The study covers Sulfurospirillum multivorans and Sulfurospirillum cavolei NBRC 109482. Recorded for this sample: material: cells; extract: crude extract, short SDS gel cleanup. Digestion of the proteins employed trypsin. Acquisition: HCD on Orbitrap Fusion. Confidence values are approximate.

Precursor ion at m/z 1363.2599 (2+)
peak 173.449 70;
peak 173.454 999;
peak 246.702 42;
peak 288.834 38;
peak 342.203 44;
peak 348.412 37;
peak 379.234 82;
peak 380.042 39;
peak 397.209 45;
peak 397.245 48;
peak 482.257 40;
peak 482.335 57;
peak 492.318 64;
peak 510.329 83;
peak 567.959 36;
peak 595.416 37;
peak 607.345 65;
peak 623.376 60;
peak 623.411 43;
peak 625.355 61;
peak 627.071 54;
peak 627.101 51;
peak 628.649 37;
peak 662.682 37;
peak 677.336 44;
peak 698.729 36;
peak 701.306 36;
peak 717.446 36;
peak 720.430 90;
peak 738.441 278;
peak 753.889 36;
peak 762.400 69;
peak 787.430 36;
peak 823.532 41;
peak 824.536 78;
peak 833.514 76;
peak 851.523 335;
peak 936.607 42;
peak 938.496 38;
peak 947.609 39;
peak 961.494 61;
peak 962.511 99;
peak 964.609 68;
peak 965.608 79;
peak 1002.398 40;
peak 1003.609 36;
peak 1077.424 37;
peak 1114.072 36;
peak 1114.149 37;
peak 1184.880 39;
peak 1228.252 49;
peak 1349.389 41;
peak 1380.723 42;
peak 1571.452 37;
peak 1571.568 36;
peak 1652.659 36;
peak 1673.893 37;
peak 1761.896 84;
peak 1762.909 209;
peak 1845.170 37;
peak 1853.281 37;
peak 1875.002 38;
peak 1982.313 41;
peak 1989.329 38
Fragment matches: b8 at 851.523; b7 at 738.441; b7-H2O at 720.430; y17 at 1761.896; b5 at 510.329; b9 iso1 at 965.608; b8-H2O at 833.514; y7 at 762.400; b9 at 964.609; b5-H2O at 492.318; y9 at 961.494; internal PLSVLD at 625.355; a5 at 482.335; internal PLSV at 397.245; internal LDL at 342.203; b6 at 623.411; a9 at 936.607; a8 at 823.532; y18 at 1875.002; a6 at 595.416
Call: IPLSVLDLIPVGEGFTIAQAIENSTK
Match confidence: 0.90
Modifications: none
Elemental formula: C124H205N29O39
Intensity explained: 36%
Bond coverage: 7 of 25
Source protein: Luciferase-like monooxygenase (SMUL_1698, A0AA86AM28)
Location: 6-31
Organism: Sulfurospirillum multivorans
Observed mass: 2724.505 Da
Order taken from the database: I1-V5, P10-I17, A18-Q19, A20-K26